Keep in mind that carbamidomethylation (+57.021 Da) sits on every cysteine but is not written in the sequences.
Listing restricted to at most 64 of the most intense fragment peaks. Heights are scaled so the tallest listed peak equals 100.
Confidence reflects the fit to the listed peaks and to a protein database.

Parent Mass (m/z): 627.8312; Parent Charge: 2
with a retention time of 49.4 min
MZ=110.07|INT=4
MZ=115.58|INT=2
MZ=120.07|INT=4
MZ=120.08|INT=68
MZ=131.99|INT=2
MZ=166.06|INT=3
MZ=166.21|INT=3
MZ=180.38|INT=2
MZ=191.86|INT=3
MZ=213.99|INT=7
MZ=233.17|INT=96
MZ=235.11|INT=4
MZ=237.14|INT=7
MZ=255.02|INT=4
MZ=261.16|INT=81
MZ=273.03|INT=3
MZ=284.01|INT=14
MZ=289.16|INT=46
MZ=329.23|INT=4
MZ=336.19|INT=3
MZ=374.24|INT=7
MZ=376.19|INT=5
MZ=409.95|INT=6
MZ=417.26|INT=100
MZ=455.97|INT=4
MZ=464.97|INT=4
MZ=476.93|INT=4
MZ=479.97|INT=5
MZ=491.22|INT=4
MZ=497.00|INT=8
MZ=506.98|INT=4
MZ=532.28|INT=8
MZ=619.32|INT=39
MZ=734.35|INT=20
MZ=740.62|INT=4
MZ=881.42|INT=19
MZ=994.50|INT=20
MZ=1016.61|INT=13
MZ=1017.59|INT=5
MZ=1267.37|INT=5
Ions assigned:
* 120.08 = imm(F)
* 233.17 = a2
* 261.16 = b2
* 374.24 = b3
* 376.19 = internal LFD
* 417.26 = y3
* 532.28 = y4
* 619.32 = y5
* 734.35 = y6
* 881.42 = y7
* 994.50 = y8
Candidate peptides:
1. FLLFDSN(deam)NRK	0.99
Elemental formula: C57H87N15O17
Calculated monoisotopic mass: 1253.6404 Da
Precursor error: +5.9 ppm
Backbone bonds with an ion: 6 of 9
Stretches of unproven order: F1-L2, N8-K10

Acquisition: Source organism: Homo sapiens. Proteolytic enzyme: trypsin. Acquired with HCD fragmentation.